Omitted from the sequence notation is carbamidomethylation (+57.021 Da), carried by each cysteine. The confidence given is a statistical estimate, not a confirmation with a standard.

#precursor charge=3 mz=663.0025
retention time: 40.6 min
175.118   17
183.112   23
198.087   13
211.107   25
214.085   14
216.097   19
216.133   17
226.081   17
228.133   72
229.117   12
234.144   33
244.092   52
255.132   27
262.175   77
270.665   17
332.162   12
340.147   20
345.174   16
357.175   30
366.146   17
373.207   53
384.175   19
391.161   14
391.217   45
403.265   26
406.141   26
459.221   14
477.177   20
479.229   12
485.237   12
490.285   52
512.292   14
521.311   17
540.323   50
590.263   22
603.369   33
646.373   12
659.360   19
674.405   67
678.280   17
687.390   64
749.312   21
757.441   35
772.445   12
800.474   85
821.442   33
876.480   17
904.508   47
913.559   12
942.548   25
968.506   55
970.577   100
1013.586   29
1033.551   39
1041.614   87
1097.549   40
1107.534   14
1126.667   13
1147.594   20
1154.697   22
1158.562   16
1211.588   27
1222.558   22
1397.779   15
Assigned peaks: none
Sequences that fit: no reliable match
Observed mass: 1985.986 Da

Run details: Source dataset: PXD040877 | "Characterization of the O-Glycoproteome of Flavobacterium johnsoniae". Biological source: Flavobacterium johnsoniae UW101. Experimental condition: strain: UW101; material: soluble fraction; extract: SDS-PAGE gel bands, trypsin digest. Enzyme used for proteolysis: trypsin. The experiment used Orbitrap Fusion Lumos as its mass spectrometer.